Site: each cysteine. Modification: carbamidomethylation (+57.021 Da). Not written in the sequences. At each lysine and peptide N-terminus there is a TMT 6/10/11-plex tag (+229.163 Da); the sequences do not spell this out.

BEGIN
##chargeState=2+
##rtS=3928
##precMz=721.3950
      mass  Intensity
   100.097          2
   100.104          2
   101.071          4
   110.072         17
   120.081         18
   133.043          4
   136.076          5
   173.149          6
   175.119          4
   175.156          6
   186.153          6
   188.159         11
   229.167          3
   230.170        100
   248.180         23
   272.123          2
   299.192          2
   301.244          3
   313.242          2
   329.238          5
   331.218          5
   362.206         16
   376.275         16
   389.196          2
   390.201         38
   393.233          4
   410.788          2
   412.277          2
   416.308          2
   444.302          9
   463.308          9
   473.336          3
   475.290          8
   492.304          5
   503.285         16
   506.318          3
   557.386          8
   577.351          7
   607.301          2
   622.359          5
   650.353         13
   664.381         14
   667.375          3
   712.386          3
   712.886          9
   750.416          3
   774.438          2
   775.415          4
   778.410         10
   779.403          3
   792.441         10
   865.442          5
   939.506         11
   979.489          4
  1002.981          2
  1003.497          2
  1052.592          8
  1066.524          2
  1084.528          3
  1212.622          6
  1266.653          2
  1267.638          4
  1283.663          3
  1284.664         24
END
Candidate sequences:
#1 CLFQSNSK (near certain, 99%)
Calculated monoisotopic mass: 1440.7801 Da
Error: -3.2 ppm
Backbone bonds with an ion: 7 of 7
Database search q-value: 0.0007
Taxon: Bos taurus
Termini: one end was not made by the enzyme
Fragment annotation:
| m/z | ion |
|---|---|
| 101.071 | imm Q |
| 120.081 | imm F |
| 133.043 | imm C(cam) |
| 230.170 | tag ion |
| 362.206 | a1 |
| 376.275 | y1 |
| 390.201 | b1 |
| 463.308 | y2 |
| 475.290 | a2 |
| 503.285 | b2 |
| 577.351 | y3 |
| 622.359 | a3 |
| 650.353 | b3 |
| 664.381 | y4 |
| 712.386 | prec-H2O^2+ |
| 712.886 | prec-NH3^2+ |
| 750.416 | a4 |
| 775.415 | y5-NH3 |
| 778.410 | b4 |
| 792.441 | y5 |
| 865.442 | b5 |
| 939.506 | y6 |
| 979.489 | b6 |
| 1052.592 | y7 |
| 1066.524 | b7 |

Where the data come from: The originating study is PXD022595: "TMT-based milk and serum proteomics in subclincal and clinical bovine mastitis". Sampled organism(s): Bos taurus. Sample details: material: serum. Protein digestion was performed with trypsin. Instrument: Q Exactive.